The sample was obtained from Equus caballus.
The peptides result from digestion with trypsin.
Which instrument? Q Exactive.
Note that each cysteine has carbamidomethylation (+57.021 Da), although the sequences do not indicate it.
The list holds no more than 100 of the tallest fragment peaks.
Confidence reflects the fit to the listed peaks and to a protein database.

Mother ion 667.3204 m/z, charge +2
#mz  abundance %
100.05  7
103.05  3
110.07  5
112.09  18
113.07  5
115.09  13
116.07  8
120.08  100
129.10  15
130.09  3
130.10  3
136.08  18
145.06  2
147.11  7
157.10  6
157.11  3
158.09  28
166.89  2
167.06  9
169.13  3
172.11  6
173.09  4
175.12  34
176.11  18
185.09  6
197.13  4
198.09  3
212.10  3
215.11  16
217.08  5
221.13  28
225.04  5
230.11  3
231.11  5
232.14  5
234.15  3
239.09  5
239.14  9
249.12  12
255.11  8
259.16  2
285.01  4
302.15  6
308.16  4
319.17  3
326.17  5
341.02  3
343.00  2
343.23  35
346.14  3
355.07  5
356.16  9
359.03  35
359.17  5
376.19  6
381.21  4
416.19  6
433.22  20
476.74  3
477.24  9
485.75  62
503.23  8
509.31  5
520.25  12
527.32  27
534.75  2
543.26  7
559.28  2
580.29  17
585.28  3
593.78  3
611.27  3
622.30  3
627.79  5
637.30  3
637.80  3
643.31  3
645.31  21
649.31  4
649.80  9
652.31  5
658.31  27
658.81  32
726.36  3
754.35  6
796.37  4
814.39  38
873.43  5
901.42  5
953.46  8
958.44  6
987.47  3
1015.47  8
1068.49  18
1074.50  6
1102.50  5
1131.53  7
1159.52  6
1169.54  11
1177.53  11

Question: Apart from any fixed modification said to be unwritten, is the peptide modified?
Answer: No modification to report.

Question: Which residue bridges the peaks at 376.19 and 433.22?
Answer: Gap 57.03: glycine (G), residue mass 57.02.

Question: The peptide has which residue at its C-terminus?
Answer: Arginine, symbol R.

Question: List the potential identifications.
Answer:
#1 FTDRFSFGGSGR	high

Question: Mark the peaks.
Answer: 112.09 = R-NH3 immonium | 120.08 = F immonium | 145.06 = int GS | 157.11 = y1-H2O | 158.09 = y1-NH3 | 175.12 = y1 | 215.11 = y2-NH3 | 217.08 = int TD | 221.13 = a2 | 231.11 = b2-H2O | 232.14 = y2 | 249.12 = b2 | 302.15 = y3-NH3 | 319.17 = y3 | 346.14 = b3-H2O | 359.17 = y4-NH3 | 376.19 = y4 | 416.19 = y5-NH3 | 433.22 = y5 | 476.74 = y9-H2O^2 | 477.24 = y9-NH3^2 | 485.75 = y9^2 | 503.23 = b4-NH3 | 520.25 = b4 | 534.75 = y10-NH3^2 | 543.26 = y10^2 | 580.29 = y6 | 585.28 = y11-NH3^2 | 593.78 = y11^2 | 649.31 = b5-H2O | 658.31 = p-H2O^2 | 658.81 = p-NH3^2 | 726.36 = a6 | 754.35 = b6 | 796.37 = y8-H2O | 814.39 = y8 | 873.43 = a7 | 901.42 = b7 | 953.46 = y9-NH3 | 958.44 = b8 | 987.47 = a9 | 1015.47 = b9 | 1068.49 = y10-NH3 | 1074.50 = a10 | 1102.50 = b10 | 1131.53 = a11 | 1159.52 = b11 | 1169.54 = y11-NH3

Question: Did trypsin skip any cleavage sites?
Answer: The sequence shows 1: after R4.